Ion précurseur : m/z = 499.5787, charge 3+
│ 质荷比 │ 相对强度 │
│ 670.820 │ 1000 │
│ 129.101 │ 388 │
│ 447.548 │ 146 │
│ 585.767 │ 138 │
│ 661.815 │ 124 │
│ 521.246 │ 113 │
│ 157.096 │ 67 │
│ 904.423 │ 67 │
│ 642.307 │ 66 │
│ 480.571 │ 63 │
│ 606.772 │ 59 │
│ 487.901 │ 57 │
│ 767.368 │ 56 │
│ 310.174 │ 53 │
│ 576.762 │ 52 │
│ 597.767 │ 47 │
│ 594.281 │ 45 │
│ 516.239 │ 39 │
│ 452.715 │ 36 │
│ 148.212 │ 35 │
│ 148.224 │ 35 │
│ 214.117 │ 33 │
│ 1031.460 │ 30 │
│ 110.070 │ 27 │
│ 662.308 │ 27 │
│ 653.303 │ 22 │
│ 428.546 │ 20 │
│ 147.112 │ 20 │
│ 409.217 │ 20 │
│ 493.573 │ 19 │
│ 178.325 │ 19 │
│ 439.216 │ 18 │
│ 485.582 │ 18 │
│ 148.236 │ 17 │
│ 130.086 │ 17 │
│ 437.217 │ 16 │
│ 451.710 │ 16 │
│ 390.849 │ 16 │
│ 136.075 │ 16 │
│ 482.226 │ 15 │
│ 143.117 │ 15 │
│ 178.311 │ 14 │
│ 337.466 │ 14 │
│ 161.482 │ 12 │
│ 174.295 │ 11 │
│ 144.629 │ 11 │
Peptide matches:
* GVGLEHHGRDEYK (0.99)
Mods: none
Calculated monoisotopic mass: 1495.7168 Da
Share of listed intensity explained: 82%
Bond coverage: 10 of 12
Precursor neutral mass: 1495.714 Da
Order taken from the database: G8-D10
Matched peaks: 147.112 (y1), 310.174 (y2), 439.216 (y3), 767.368 (y6), 904.423 (y7), 452.715 (y7²⁺), 521.246 (y8²⁺), 585.767 (y9²⁺), 642.307 (y10²⁺), 670.820 (y11²⁺), 447.548 (y11³⁺), 480.571 (y12³⁺), 157.096 (b2), 214.117 (b3), 594.281 (b11²⁺), 130.086 (y1-NH3), 576.762 (y9-H2O²⁺), 661.815 (y11-H2O²⁺), 662.308 (y11-NH3²⁺), 129.101 (a2), 493.573 (precursor-H2O³⁺), 110.070 (H immonium), 136.075 (Y immonium)

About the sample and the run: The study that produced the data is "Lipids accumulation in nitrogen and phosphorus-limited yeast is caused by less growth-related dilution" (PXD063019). Species in the dataset: Yarrowia lipolytica and Rhodotorula toruloides. Recorded for this sample: strain: IFO0880; material: cells; method: label-free data-dependent acquisition, Orbitrap Fusion Lumos. The peptides come from proteins digested with trypsin. Fragmentation was carried out by HCD.